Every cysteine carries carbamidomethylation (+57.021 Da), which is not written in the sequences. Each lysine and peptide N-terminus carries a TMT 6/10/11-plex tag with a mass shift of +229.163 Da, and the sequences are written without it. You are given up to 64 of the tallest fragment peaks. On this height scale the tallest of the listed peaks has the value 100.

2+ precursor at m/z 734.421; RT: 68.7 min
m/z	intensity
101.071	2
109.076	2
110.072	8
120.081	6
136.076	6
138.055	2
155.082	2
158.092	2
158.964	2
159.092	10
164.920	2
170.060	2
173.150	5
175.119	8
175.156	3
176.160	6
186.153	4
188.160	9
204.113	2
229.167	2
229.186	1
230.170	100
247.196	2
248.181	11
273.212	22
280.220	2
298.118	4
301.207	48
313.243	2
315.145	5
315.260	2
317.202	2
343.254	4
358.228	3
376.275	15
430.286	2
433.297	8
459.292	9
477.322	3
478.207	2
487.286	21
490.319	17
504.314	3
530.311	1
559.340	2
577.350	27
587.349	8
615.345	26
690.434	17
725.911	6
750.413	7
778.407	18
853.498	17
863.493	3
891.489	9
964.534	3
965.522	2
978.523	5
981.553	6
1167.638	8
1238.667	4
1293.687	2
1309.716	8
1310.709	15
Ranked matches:
1. AWQYLSGGK [99%]
Share of listed intensity explained: 75% | Cleavages seen: 8 of 8 | Residues whose order the peaks leave open: none
Assignments: imm(Q) = 101.07; imm(Y) = 136.08; imm(W) = 159.09; cleaved tag = 230.17; a1 = 273.21; b1 = 301.21; internal WQ = 315.15; y1 = 376.28; y2 = 433.30; a2 = 459.29; internal WQY = 478.21; b2 = 487.29; y3 = 490.32; y4-H2O = 559.34; y4 = 577.35; a3 = 587.35; b3 = 615.35; y5 = 690.43; prec-NH3++ = 725.91; a4 = 750.41; b4 = 778.41; y6 = 853.50; a5 = 863.49; b5 = 891.49; y7-NH3 = 964.53; b6 = 978.52; y7 = 981.55; y8 = 1167.64

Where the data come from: The sample was prepared from Mus musculus. Sample details: material: CD4+ T cell blasts; extract: streptavidin affinity purification; mixed: p110δ-AviTag vs control pull-down, unstimulated vs TCR-stimulated. Digestion was done with trypsin. MS2 spectra: HCD, acquired on Q Exactive Plus.